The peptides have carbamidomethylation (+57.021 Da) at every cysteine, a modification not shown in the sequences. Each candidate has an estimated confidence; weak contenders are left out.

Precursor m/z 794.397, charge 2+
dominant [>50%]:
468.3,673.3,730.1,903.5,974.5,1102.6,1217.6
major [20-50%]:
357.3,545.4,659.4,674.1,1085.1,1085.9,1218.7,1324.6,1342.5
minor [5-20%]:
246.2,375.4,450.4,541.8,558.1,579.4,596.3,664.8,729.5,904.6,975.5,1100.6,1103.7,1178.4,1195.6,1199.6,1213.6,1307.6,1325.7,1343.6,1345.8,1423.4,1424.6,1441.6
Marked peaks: y2 +VK 246.2, y3 +Q[+0.9840] 375.4, y5 +GI 545.4, y6 +N 659.4, y8 +DE 903.5, y9 +A 974.5, y10 +Q 1102.6, y11 +D 1217.6, y12 +K 1345.8, y12++ 673.3, y13++ +I 730.1, b10 1100.6, b11 +I 1213.6, b12 +Q[+0.9840] 1342.5, b13 +V 1441.6, y3-H2O 357.3, y11-H2O 1199.6, b4-H2O 468.3, b5-H2O 596.3, b11-H2O 1195.6, b12-H2O 1324.6, y8 13C 904.6, y9 13C 975.5, y10 13C 1103.7, y11 13C 1218.7, b12-H2O 13C 1325.7, b12 13C 1343.6
Putative peptide: EIKDQADENGIQ[+0.9840]VK (prob. 99%)
Mods: deamidation on Q12; Formula: C66H110N18O27; Explained intensity: 78%; Bonds covered: 12 of 13; Protein: Ribosomal silencing factor RsfS (rsfS, P54457); Location: 54-67; Organism: Bacillus subtilis; Measured neutral mass: 1586.779 Da

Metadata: This one is from Bacillus subtilis subsp. subtilis str. 168. Sample details: strain: 168; material: cells; medium: LB; extract: anti-FLAG affinity pull-down, in-gel tryptic digest. The digestion used trypsin. MS used: Q Exactive Plus. Fragment m/z values are accurate only to about 0.5.